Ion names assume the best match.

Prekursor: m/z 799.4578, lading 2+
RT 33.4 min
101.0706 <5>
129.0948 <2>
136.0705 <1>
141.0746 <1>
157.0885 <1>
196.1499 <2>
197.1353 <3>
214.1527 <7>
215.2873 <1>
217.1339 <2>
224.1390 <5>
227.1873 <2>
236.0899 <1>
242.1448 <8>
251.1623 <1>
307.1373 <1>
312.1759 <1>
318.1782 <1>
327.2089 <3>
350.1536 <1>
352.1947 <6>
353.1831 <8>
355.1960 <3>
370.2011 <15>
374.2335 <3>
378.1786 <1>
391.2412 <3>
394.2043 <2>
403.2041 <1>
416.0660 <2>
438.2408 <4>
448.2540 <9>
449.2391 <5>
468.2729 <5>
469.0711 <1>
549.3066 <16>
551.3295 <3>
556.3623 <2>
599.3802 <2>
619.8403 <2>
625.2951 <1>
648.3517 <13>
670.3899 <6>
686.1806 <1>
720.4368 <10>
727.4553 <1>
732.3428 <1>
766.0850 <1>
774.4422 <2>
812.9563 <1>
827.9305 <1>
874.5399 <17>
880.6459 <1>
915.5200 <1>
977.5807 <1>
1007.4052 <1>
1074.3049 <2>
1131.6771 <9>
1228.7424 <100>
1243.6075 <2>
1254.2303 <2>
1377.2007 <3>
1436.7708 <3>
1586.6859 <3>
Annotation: y3 (391.2412), y4 (448.2540), y5 (549.3066), y8 (874.5399), y11 (1131.6771), y12 (1228.7424), y13-NH3^2+ (670.3899), b2-H2O (224.1390), b3-H2O (352.1947), b3-NH3 (353.1831), a1 (101.0706), a2 (214.1527), int PSGL (355.1960)
Ranked matches:
#1 QLQPSGLLLVTGPFK, 90%
Mods: none; Molecular formula: C75H124N18O20; Calculated monoisotopic mass: 1596.9239 Da; Share of listed intensity explained: 59%; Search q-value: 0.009; Neutral mass: 1596.901 Da

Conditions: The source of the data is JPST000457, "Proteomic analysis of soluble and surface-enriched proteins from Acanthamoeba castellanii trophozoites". Sample conditions: organism: Acanthamoeba castellanii; material: trophozoite cells; method: SDS-PAGE gel bands, nanoESI LC-MS/MS. Enzyme: trypsin.